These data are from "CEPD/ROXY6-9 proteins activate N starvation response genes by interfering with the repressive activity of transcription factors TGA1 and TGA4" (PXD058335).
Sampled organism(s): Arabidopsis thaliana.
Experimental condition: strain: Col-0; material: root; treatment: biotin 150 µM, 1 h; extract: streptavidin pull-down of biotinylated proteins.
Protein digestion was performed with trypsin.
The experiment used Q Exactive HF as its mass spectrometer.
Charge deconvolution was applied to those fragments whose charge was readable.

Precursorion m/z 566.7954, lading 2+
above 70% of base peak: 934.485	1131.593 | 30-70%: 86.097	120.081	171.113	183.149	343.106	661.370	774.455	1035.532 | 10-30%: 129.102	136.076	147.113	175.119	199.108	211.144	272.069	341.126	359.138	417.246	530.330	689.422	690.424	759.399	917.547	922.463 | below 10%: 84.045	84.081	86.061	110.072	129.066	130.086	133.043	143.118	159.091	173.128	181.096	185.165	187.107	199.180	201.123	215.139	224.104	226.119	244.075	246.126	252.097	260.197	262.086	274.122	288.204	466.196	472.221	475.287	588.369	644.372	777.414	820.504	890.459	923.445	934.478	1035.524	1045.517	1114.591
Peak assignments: y1+ at 175.119; y3+ at 417.246; y4+ at 530.330; y5+ at 661.370; y6+ at 774.455; y7+ at 934.485; y8+ at 1035.532; b2+ at 199.108; b3+ at 359.138; b4+ at 472.221; b2-H2O+ at 181.096; b3-H2O+ at 341.126; a2+ at 171.113; internal TC[Carbamidomethyl]-H2O at 244.075; internal C[Carbamidomethyl]L-CO at 246.126; internal TC[Carbamidomethyl] at 262.086; internal C[Carbamidomethyl]L at 274.122; imm E-H2O at 84.045; imm L/I at 86.097; imm C(cam) at 133.043
Peptide call: PTC[Carbamidomethyl]LMILER, probability 0.99
PTMs: carbamidomethylation on C3; Chemical formula: C48H85N13O14S2; Calculated monoisotopic mass: 1131.5780 Da; Precursor error: -1.6 ppm; Share of listed intensity explained: 45%; Termini: one end was not made by the enzyme; Order not shown by the fragments: L7-E8